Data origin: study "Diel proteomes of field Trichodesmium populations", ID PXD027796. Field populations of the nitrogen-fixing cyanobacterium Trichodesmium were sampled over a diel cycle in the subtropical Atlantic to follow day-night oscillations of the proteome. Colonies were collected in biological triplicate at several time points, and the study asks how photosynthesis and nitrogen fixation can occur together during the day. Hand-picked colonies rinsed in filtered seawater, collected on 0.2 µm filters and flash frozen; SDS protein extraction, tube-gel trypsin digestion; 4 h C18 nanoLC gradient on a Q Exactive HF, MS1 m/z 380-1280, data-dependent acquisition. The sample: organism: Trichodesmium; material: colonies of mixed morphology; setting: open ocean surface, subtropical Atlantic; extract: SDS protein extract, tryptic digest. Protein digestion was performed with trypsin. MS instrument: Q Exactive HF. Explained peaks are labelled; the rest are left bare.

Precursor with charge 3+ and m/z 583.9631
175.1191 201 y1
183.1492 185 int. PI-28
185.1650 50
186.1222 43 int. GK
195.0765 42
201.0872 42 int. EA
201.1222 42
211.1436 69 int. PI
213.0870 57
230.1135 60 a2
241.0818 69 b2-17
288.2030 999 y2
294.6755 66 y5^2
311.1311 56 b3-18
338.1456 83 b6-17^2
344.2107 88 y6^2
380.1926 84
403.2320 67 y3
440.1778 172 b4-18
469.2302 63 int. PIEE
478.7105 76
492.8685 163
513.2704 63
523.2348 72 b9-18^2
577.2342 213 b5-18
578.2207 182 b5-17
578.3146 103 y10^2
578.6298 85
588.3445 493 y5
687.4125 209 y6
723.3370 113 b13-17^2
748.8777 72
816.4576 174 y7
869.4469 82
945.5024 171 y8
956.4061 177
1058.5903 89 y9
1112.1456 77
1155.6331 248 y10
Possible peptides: {"QEAEHPIEEVGKDLR": "very strong, 99%"}
Modified residues: none
Molecular formula: C74H120N22O27
Intensity explained: 80%
Bond coverage: 9 of 14
Observed mass: 1748.867 Da
Residues the ladder does not order: Q1-H5, G11-K12